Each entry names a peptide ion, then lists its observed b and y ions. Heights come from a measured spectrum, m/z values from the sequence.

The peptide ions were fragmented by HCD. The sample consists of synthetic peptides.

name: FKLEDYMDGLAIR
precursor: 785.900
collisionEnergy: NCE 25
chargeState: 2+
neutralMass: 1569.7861
msms:
  1295.630: 999  # y11+
  1212.561: 40  # b10+
  1182.546: 490  # y10+
  1053.503: 370  # y9+
  1042.455: 170  # b8+
  938.476: 420  # y8+
  927.428: 40  # b7+
  796.388: 100  # b6+
  775.413: 270  # y7+
  712.366: 210  # y12++
  644.373: 150  # y6+
  633.324: 230  # b5+
  529.346: 310  # y5+
  518.297: 120  # b4+
  389.255: 240  # b3+
  359.240: 110  # y3+
  288.203: 20  # y2+
  276.171: 609  # b2+
  175.119: 110  # y1+

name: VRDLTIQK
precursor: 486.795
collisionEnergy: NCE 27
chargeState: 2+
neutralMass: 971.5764
msms:
  826.478: 687  # b7+
  698.420: 999  # b6+
  602.387: 125  # y5+
  585.336: 562  # b5+
  484.288: 62  # b4+
  388.255: 62  # y3+
  371.204: 187  # b3+
  275.171: 250  # y2+
  147.113: 500  # y1+

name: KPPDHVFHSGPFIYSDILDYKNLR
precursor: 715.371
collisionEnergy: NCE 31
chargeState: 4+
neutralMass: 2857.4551
msms:
  1399.722: 320  # y11+
  1236.658: 300  # y10+
  1149.626: 200  # y9+
  1102.543: 80  # b10+
  1093.057: 70  # y18++
  1083.536: 60  # b19++
  1034.599: 160  # y8+
  1019.523: 180  # y17++
  969.481: 100  # b17++
  958.489: 140  # b8+
  950.994: 230  # y16++
  921.515: 849  # y7+
  912.939: 460  # b16++
  910.794: 200  # y23+++
  907.478: 160  # y15++
  878.967: 80  # y14++
  878.443: 220  # y22+++
  855.425: 70  # b15++
  821.430: 200  # b7+
  811.909: 120  # b14++
  808.431: 999  # y6+
  807.750: 60  # y20+++
  756.906: 130  # y12++
  730.378: 480  # b13++
  700.364: 320  # y11++
  693.404: 719  # y5+
  684.351: 50  # b18+++
  680.018: 70  # y17+++
  673.836: 390  # b12++
  618.833: 120  # y10++
  600.301: 50  # b11++
  586.314: 120  # y14+++
  575.294: 140  # b5+
  551.775: 100  # b10++
  530.341: 310  # y4+
  523.264: 70  # b9++
  517.803: 320  # y8++
  479.748: 110  # b8++
  461.261: 300  # y7++
  438.235: 90  # b4+
  404.719: 210  # y6++
  402.246: 250  # y3+
  347.206: 450  # y5++
  337.685: 40  # b6++
  288.203: 70  # y2+
  265.674: 50  # y4++
  226.155: 230  # b2+
  175.119: 270  # y1+

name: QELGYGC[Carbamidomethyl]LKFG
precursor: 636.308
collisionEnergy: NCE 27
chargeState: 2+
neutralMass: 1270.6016
msms:
  1143.550: 100  # y10+
  1049.508: 50  # b9+
  1014.508: 789  # y9+
  921.413: 160  # b8+
  901.424: 959  # y8+
  844.402: 340  # y7+
  808.329: 60  # b7+
  681.339: 999  # y6+
  648.299: 90  # b6+
  624.317: 130  # y5+
  598.792: 50  # b10++
  591.277: 60  # b5+
  507.758: 160  # y9++
  464.287: 150  # y4+
  451.215: 60  # y8++
  428.214: 60  # b4+
  422.705: 80  # y7++
  371.193: 280  # b3+
  351.203: 470  # y3+
  258.108: 619  # b2+
  223.108: 519  # y2+

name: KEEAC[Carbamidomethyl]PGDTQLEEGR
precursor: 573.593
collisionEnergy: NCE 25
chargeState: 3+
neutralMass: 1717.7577
msms:
  1116.463: 100  # b10+
  1101.517: 20  # y10+
  1004.464: 20  # y9+
  988.404: 80  # b9+
  947.443: 50  # y8+
  887.356: 210  # b8+
  832.416: 110  # y7+
  772.329: 70  # b7+
  731.368: 220  # y6+
  679.798: 20  # b12++
  631.278: 60  # y11++
  618.255: 769  # b5+
  615.277: 130  # b11++
  603.310: 999  # y5+
  558.735: 180  # b10++
  551.262: 609  # y10++
  494.706: 420  # b9++
  490.226: 899  # y4+
  458.225: 130  # b4+
  444.182: 110  # b8++
  416.712: 160  # y7++
  387.187: 60  # b3+
  386.668: 60  # b7++
  366.188: 80  # y6++
  361.183: 270  # y3+
  358.158: 30  # b6++
  309.631: 40  # b5++
  302.158: 150  # y5++
  258.145: 20  # b2+
  245.616: 10  # y4++
  232.140: 150  # y2+
  175.119: 20  # y1+

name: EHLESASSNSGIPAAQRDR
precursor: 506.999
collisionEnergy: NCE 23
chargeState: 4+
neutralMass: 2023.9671
msms:
  1099.465: 40  # b11+
  955.412: 40  # b9+
  841.369: 90  # b8+
  754.337: 150  # b7+
  679.842: 120  # y13++
  667.305: 230  # b6+
  636.326: 240  # y12++
  596.267: 100  # b5+
  592.810: 629  # y11++
  535.789: 919  # y10++
  521.725: 130  # b10++
  509.235: 50  # b4+
  492.273: 909  # y9++
  478.209: 20  # b9++
  463.762: 110  # y8++
  453.564: 40  # y13+++
  424.553: 30  # y12+++
  407.220: 999  # y7++
  395.543: 50  # y11+++
  380.193: 40  # b3+
  377.672: 90  # b7++
  357.528: 20  # y10+++
  334.156: 20  # b6++
  271.816: 80  # y7+++
  267.109: 60  # b2+
  175.119: 40  # y1+

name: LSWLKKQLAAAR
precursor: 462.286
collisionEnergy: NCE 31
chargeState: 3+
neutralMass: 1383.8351
msms:
  998.647: 30  # y9+
  885.563: 120  # y8+
  884.535: 20  # b7+
  757.468: 280  # y7+
  756.477: 10  # b6+
  636.383: 999  # y11++
  629.373: 280  # y6+
  628.382: 60  # b5+
  592.867: 629  # y10++
  501.314: 260  # y5+
  499.827: 539  # y9++
  443.285: 460  # y8++
  442.771: 30  # b7++
  388.230: 400  # y4+
  387.203: 80  # b3+
  379.238: 140  # y7++
  317.193: 210  # y3+
  246.156: 50  # y2+
  201.123: 220  # b2+
  175.119: 130  # y1+

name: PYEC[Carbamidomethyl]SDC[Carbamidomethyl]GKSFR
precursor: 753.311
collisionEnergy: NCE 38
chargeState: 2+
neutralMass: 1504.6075
msms:
  1408.562: 559  # y11+
  1245.499: 839  # y10+
  1116.456: 919  # y9+
  956.425: 609  # y8+
  869.393: 290  # y7+
  754.366: 999  # y6+
  752.256: 40  # b6+
  704.785: 110  # y11++
  623.253: 90  # y10++
  594.336: 230  # y5+
  558.732: 160  # y9++
  537.314: 90  # y4+
  409.219: 250  # y3+
  390.166: 250  # b3+
  377.687: 50  # y6++
  322.187: 130  # y2+
  261.123: 629  # b2+
  175.119: 310  # y1+

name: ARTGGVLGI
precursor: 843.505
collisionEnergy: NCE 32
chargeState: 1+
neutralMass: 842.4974
msms:
  772.468: 333  # y8+
  712.410: 833  # b8+
  655.389: 500  # b7+
  616.366: 333  # y7+
  542.305: 333  # b6+
  443.236: 500  # b5+
  386.215: 500  # b4+
  329.193: 500  # b3+
  302.207: 500  # y3+
  228.146: 999  # b2+